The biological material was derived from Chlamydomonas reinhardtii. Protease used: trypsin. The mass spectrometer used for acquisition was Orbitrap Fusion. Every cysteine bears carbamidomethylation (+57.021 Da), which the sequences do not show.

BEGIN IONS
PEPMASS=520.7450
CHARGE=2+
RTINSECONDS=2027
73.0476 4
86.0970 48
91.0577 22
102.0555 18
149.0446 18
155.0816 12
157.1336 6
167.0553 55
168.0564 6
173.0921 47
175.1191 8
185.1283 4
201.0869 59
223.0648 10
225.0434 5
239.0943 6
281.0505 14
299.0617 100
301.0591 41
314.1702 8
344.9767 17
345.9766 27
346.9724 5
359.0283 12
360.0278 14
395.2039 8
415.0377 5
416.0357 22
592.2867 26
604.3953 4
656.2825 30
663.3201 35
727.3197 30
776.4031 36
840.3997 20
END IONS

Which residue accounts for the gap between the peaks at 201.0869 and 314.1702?
The interval measures 113.0833 and matches leucine or isoleucine (L/I), residue mass 113.0841.

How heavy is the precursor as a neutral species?
A neutral mass of 1039.475 Da follows from (m/z − 1.00728) × 2.

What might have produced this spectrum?
AELANM[Oxidation]GYR
Estimated confidence: 0.99
Other contenders: none in contention

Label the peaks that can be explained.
{"b2": 201.0869, "imm(L/I)": 86.0970, "a2": 173.0921, "y7-CH4SO": 776.4031, "y6-CH4SO": 663.3201, "y5": 656.2825, "y6": 727.3197, "y5-CH4SO": 592.2867, "y7": 840.3997, "imm(E)": 102.0555, "b3": 314.1702, "y3": 395.2039, "y1": 175.1191}